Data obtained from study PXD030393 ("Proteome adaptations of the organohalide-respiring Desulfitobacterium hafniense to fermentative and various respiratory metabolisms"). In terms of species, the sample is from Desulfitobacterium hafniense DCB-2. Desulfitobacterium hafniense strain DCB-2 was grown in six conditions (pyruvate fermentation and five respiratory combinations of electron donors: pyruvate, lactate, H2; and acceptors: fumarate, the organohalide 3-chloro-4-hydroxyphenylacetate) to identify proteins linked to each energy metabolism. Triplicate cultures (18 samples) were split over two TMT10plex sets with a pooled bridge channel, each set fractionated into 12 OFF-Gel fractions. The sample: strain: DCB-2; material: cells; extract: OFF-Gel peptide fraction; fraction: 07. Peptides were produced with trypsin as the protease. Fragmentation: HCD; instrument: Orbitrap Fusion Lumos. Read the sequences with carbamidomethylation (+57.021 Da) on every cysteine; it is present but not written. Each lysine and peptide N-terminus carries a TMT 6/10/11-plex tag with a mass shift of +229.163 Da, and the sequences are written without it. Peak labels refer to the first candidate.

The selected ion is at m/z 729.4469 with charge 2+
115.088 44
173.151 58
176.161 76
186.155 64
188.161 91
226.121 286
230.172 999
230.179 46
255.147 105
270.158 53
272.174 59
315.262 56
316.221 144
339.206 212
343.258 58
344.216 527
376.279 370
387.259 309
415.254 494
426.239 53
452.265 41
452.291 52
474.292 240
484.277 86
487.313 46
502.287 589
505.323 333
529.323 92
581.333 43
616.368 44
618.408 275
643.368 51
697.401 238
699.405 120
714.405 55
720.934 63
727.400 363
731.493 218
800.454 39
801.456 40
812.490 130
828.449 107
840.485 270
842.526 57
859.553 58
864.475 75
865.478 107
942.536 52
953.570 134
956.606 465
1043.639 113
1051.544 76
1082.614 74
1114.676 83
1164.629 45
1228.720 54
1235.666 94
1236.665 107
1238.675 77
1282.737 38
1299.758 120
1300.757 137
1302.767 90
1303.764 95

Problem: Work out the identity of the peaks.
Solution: {"376.279": "y1 +K", "505.323": "y2 +E", "618.408": "y3 +I", "731.493": "y4 +L", "859.553": "y5 +Q", "956.606": "y6 +P", "1043.639": "y7 +S", "1114.676": "y8 +A", "344.216": "b1 +N", "415.254": "b2 +A", "502.287": "b3 +S", "727.400": "b5 +PQ", "840.485": "b6 +L", "953.570": "b7 +I", "1082.614": "b8 +E", "487.313": "y2-H2O", "842.526": "y5-NH3", "484.277": "b3-H2O", "581.333": "b4-H2O", "316.221": "a1", "387.259": "a2", "474.292": "a3", "699.405": "a5", "812.490": "a6", "720.934": "precursor-NH3++", "226.121": "internal PQ", "339.206": "internal PQL", "426.239": "internal SPQL", "452.291": "internal PQLI", "230.172": "intact tag"}

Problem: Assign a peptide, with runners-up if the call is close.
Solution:
1. NASPQLIEK | secure, 99%

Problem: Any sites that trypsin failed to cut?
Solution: None were missed.